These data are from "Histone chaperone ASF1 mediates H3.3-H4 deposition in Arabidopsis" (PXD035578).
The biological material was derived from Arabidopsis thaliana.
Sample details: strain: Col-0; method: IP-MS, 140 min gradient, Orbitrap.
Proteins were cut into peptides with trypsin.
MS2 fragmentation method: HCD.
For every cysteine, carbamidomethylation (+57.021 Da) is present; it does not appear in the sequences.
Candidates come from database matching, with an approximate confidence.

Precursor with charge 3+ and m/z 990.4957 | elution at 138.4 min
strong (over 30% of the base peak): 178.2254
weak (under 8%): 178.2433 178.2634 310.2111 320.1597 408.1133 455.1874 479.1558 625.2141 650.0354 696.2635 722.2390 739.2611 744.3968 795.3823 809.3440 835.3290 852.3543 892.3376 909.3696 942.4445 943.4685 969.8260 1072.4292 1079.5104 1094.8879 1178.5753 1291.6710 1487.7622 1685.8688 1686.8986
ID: [Carbamyl]-HEDAENIGYVIPTPVIVHFIQDYEK
Estimated confidence: 0.90
Mods: carbamylation on the N-terminus | Molecular formula: C136H201N33O42 | Monoisotopic mass: 2968.4607 Da | Intensity explained: 24% | Bond coverage: 12 of 24 | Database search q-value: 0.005 | Residues the ladder does not order: H1-E5, V10-I11, P12-T13, P14-V15, I20-K25
What each peak is:
m/z 795.3823: y6
m/z 942.4445: y7
m/z 1079.5104: y8
m/z 1178.5753: y9
m/z 1291.6710: y10
m/z 1487.7622: y12
m/z 744.3968: y12++
m/z 1685.8688: y14
m/z 625.2141: b5
m/z 739.2611: b6
m/z 852.3543: b7
m/z 909.3696: b8
m/z 455.1874: b8++
m/z 1072.4292: b9
m/z 722.2390: b6-NH3
m/z 835.3290: b7-NH3
m/z 892.3376: b8-NH3
m/z 310.2111: VIP internal
m/z 320.1597: GYV internal